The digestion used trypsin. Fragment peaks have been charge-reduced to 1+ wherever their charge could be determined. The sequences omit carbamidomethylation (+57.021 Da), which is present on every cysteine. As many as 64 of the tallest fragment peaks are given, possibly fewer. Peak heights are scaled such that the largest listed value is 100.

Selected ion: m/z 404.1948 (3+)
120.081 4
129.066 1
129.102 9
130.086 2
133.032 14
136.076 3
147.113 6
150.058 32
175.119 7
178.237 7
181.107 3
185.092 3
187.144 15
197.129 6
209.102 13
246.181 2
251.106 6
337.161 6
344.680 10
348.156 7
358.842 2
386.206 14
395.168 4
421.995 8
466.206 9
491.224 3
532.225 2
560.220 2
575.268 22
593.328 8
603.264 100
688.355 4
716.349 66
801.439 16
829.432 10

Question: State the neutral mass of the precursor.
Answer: 1209.563 Da, calculated as (m/z − 1.00728) × 3.

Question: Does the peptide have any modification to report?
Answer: No, there is none to report.

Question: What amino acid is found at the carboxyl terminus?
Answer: Methionine [M].

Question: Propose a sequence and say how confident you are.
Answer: AHQEHIIMTM (confidence 99%)

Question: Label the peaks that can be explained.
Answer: 603.264 = b5; 716.349 = b6; 150.058 = y1; 575.268 = a5; 801.439 = a7; 209.102 = b2; 829.432 = b7; 466.206 = b4; 337.161 = b3; 251.106 = y2; 688.355 = a6; 395.168 = int HQE; 181.107 = a2; 532.225 = int HQEH

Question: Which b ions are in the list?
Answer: b2, b3, b4, b5, b6 and b7.

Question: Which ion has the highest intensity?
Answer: m/z 603.264: b5, the first 5 residues (AHQEH), charge 1+.